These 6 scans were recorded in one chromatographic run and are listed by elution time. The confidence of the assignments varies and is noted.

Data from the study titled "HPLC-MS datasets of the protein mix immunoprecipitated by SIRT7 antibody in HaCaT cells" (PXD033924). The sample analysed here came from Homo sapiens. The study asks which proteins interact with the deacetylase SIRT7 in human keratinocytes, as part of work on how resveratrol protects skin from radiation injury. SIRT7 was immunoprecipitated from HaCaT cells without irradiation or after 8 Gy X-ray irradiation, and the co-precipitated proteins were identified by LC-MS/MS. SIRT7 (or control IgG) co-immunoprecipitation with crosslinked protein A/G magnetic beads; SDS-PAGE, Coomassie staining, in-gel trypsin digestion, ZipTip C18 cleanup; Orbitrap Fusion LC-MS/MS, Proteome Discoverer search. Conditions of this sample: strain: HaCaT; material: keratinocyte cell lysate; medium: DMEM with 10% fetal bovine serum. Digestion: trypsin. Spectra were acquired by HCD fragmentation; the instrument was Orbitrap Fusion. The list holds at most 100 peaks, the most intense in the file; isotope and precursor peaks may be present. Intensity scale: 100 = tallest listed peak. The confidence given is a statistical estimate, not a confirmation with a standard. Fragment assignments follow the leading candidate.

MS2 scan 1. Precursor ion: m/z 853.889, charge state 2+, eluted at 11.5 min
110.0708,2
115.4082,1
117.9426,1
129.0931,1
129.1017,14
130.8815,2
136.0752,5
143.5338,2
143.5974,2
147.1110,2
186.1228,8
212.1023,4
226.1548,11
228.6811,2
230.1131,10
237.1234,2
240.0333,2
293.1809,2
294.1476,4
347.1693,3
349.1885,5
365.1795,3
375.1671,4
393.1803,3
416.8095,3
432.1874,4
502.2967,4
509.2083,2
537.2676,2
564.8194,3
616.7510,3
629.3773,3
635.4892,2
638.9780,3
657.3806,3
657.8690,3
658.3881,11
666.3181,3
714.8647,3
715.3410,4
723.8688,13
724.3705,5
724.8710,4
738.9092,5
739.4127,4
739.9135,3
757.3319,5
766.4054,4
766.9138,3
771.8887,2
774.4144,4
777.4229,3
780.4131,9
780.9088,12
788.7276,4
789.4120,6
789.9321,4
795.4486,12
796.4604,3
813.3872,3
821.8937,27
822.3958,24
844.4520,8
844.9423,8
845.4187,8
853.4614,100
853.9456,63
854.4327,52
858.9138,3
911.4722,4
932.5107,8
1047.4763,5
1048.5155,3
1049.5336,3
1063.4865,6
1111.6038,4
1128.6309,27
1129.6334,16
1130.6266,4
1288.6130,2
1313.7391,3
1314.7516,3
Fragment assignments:
147.1110,y1 +K
294.1476,y2 +M(+15.99)
537.2676,y4 +KD
666.3181,y5 +E
1063.4865,y10
1288.6130,y12 +PK
129.1017,y1-H2O
821.8937,parent-CH4SO++
822.3958,parent-CH4SO++ iso1
Rank 1: AMDTPKPAGGDEKDM(+15.99)K (90%)
Backbone bonds with an ion: 6 of 15
Species: Homo sapiens
Measured neutral mass: 1705.763 Da
Stretches of unproven order: A1-T4, P5-K6, P7-D11, K13-D14

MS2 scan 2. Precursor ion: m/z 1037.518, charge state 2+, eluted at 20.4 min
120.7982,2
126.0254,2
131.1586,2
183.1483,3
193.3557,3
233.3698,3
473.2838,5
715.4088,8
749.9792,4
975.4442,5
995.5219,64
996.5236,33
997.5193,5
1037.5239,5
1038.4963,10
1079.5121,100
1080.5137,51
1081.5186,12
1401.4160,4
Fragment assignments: none
Rank 1: unidentified
Measured neutral mass: 2073.021 Da

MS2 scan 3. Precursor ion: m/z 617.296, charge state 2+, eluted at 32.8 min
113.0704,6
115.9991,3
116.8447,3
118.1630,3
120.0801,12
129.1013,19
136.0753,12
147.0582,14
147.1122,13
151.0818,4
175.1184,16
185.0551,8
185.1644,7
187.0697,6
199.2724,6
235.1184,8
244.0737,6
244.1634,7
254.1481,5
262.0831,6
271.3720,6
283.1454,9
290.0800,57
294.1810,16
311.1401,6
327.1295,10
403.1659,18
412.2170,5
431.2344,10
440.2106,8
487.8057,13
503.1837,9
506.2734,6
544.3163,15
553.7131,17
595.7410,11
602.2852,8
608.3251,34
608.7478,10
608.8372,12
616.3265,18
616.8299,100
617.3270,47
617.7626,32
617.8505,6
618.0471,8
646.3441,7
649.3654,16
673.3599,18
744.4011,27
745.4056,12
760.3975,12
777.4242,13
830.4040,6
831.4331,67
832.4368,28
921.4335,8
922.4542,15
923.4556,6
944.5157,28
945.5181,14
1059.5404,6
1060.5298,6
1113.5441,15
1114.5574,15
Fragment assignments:
175.1184,y1 +R
431.2344,y3 +QQ
544.3163,y4 +I
673.3599,y5 +E
744.4011,y6 +A
831.4331,y7 +S
944.5157,y8 +I
1059.5404,y9 +D
290.0800,b2 +C[+71.0371]D
403.1659,b3 +I
147.0582,a1
262.0831,a2
745.4056,y6 iso1
832.4368,y7 iso1
945.5181,y8 iso1
Rank 1: C[+71.0371]DISAEIQQR (90%)
Species: Homo sapiens
Measured neutral mass: 1232.577 Da

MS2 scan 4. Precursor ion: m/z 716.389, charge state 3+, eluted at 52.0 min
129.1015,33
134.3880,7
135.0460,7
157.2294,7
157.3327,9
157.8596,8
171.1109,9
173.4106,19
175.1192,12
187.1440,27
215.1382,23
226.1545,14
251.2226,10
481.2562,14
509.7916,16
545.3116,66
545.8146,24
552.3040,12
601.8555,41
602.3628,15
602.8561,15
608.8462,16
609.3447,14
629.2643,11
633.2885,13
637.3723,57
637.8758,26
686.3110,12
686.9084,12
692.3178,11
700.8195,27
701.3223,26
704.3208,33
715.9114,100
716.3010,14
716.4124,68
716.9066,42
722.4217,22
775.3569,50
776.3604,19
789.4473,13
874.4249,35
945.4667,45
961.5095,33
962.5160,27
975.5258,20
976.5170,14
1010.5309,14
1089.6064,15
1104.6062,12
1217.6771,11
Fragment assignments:
175.1192,y1 +R
633.2885,y5
704.3208,y6 +A
775.3569,y7 +A
874.4249,y8 +V
945.4667,y9 +A
961.5095,y20++
226.1545,b2 +KP
509.7916,b11++
1089.6064,b12 +A
545.3116,b12++
601.8555,b13++ +I
637.3723,b14++ +A
686.9084,b15++ +V
722.4217,b16++ +A
686.3110,y6-H2O
171.1109,int(AV)
545.8146,b12++ iso1
602.3628,b13++ iso1
637.8758,b14++ iso1
776.3604,y7 iso1
Rank 1: KPPARPSAAAAAIAVAAAEEER (90%)
Backbone bonds with an ion: 9 of 21
Species: Homo sapiens
Measured neutral mass: 2146.145 Da
Stretches of unproven order: K1-P2, P3-A11, A18-E21

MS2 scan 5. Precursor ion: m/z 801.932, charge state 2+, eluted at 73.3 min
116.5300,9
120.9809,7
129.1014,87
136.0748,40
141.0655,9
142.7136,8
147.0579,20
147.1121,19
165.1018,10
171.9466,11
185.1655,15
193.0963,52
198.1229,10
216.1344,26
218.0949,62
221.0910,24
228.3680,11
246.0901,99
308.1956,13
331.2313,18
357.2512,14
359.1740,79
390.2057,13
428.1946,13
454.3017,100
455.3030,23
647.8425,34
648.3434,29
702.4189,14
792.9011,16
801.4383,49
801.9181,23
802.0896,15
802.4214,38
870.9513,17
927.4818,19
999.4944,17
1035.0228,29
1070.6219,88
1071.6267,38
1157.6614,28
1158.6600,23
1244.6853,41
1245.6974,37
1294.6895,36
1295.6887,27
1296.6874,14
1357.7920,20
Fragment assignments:
147.1121,y1 +K
357.2512,y3 +PI
454.3017,y4 +P
702.4189,y6 +FT
1070.6219,y10
1157.6614,y11 +S
1244.6853,y12 +S
246.0901,b2 +C[+71.0371]A
359.1740,b3 +L
129.1014,y1-H2O
428.1946,b4-H2O
147.0579,a1
218.0949,a2
308.1956,int(PPI)
455.3030,y4 iso1
1071.6267,y10 iso1
1158.6600,y11 iso1
1245.6974,y12 iso1
Rank 1: C[+71.0371]ALSSPSLAFTPPIK (90%)
Species: Homo sapiens
Measured neutral mass: 1601.849 Da

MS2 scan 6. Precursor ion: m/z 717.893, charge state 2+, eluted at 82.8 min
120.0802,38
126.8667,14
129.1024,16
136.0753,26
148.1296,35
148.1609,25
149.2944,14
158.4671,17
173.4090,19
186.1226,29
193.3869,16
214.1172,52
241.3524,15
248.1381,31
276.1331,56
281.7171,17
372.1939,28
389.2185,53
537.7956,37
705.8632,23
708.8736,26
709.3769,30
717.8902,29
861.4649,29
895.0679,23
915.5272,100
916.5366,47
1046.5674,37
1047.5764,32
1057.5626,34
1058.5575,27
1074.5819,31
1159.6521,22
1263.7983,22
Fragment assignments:
915.5272,y9
1046.5674,y10 +M
1159.6521,y11 +I
276.1331,b2 +QF
389.2185,b3 +I
372.1939,b3-NH3
248.1381,a2
709.3769,parent-NH3++
717.8902,parent++
120.0802,F immonium
916.5366,y9 iso1
1047.5764,y10 iso1
Rank 1: QFIMPVVSAISSR (90%)
Backbone bonds with an ion: 3 of 12
Species: Homo sapiens
Measured neutral mass: 1433.771 Da
Stretches of unproven order: Q1-F2, P5-R13